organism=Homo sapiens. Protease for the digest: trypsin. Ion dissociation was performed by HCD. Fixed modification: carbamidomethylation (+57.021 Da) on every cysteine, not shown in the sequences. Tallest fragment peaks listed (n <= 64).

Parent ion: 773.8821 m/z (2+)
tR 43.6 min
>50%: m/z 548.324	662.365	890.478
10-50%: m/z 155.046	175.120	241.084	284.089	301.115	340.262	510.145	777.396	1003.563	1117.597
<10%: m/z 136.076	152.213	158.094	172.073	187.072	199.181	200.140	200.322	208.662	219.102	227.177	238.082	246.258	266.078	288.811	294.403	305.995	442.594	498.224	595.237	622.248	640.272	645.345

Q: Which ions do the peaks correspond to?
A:
175.120: y1
548.324: y4
662.365: y5
777.396: y6
890.478: y7
1003.563: y8
1117.597: y9
172.073: b2
301.115: b3
158.094: y1-NH3
645.345: y5-NH3
155.046: b2-NH3
284.089: b3-NH3
187.072: int GE
199.181: int II-CO
227.177: int II
136.076: Imm-Y

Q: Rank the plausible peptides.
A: NGEENIIDNPYLR
Estimated probability: 0.99
Lower-ranked matches: n/a

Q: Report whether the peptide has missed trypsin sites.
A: No, none.

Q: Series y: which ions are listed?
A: y1, y4, y5, y6, y7, y8 and y9.

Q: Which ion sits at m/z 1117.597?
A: The ion observed at m/z 1117.597 is y9. It represents the last 9 residues (NIIDNPYLR), charge 1+.